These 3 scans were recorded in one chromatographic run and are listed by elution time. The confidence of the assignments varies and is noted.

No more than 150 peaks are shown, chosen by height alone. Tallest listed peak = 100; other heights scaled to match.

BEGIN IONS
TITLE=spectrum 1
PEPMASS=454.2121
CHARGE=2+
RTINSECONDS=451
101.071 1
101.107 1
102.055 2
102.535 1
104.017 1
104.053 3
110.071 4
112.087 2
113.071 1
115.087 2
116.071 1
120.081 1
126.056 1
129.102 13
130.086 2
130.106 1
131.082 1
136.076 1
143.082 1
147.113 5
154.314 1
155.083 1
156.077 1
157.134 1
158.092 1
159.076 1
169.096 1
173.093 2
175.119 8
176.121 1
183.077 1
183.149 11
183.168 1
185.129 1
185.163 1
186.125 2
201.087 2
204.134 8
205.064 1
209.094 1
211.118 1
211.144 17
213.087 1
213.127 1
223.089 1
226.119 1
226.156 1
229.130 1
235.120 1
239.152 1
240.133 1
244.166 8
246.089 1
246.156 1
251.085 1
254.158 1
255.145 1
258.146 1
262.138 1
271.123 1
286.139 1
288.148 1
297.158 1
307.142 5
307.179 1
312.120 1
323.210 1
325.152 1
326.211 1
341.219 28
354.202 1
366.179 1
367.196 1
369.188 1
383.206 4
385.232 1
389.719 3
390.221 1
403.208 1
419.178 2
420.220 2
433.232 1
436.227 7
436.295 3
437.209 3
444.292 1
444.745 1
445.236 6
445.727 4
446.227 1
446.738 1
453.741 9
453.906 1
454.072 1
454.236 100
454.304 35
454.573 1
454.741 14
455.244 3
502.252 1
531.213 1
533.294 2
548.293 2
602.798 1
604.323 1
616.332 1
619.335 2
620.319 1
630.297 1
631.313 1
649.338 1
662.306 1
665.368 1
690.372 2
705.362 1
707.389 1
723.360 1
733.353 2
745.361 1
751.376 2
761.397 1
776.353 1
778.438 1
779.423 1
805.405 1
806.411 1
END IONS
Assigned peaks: no ion series assigned
ID: not identified

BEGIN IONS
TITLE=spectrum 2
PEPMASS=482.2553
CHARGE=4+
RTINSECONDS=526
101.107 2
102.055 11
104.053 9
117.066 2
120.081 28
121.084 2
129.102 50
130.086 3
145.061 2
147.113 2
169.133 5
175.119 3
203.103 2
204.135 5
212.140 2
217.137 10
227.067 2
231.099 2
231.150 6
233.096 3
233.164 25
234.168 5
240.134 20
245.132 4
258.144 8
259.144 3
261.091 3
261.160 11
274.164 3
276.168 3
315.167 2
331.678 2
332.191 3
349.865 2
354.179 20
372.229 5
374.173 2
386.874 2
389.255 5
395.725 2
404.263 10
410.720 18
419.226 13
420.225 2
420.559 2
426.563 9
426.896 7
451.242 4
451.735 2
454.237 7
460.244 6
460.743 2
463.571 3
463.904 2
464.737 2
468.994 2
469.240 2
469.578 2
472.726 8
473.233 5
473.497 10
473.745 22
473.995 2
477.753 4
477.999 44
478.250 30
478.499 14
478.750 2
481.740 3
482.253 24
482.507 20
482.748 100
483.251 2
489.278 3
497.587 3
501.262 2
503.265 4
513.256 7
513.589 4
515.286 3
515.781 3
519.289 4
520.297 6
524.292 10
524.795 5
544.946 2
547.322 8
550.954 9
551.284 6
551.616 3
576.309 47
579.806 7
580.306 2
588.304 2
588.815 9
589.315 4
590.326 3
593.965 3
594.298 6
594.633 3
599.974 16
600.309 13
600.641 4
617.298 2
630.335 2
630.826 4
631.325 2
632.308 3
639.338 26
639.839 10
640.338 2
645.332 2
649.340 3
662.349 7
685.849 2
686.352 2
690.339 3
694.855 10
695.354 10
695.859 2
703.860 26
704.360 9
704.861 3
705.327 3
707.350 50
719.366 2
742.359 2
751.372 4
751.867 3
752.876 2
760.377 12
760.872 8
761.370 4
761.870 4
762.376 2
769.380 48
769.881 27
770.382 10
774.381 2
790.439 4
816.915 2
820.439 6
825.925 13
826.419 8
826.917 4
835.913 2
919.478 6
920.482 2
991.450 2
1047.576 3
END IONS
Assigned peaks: no ion series assigned
ID: not identified
Seems to contain ions of: GSIMGDKTR [z=2] - 145.061: b(2)+, 175.119: y(1)+, 258.144: b(3)+, 276.168: y(2)+, 404.263: y(3)+, 519.289: y(4)+, 576.309: y(5)+, 707.350: y(6)+, 820.439: y(7)+

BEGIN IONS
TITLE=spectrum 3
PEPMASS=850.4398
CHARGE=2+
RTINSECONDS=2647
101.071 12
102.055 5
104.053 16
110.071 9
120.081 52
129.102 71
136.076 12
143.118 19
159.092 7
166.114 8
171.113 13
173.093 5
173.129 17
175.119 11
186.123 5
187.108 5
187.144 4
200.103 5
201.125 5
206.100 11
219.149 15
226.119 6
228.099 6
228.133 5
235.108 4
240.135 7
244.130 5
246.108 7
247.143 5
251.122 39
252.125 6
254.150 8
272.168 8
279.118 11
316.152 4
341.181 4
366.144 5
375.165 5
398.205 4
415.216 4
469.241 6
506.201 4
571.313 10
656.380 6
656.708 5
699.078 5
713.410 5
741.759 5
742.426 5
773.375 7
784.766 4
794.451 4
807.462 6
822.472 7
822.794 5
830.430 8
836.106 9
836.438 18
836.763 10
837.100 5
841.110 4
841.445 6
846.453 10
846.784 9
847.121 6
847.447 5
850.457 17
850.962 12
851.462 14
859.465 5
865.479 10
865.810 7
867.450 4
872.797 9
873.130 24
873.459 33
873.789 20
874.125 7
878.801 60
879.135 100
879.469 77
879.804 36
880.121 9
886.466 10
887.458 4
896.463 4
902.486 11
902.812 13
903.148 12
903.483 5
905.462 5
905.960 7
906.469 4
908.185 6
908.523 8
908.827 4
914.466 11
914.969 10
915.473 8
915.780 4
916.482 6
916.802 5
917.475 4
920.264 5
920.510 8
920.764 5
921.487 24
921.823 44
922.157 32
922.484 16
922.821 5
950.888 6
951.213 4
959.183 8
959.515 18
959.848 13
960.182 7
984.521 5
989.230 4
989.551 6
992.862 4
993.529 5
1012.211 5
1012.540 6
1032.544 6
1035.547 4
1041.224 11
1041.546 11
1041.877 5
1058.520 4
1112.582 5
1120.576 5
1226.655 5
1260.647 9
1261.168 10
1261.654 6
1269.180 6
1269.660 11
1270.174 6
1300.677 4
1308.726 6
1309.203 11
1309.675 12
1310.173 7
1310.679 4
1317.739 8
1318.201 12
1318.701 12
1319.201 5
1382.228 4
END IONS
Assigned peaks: no ion series assigned
ID: none found

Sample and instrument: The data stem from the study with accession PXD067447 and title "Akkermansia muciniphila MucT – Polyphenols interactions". The sample was obtained from Akkermansia muciniphila ATCC BAA-835. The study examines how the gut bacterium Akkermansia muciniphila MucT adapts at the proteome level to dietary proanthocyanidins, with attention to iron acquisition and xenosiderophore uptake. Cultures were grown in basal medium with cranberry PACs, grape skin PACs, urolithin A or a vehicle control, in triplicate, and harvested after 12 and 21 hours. Experimental condition: strain: MucT (ATCC BAA-835); material: cells; medium: basal medium; treatment: vehicle control; time: 12 h. Digestion protease: trypsin. Note that the data were acquired on Orbitrap Exploris 480 with HCD fragmentation.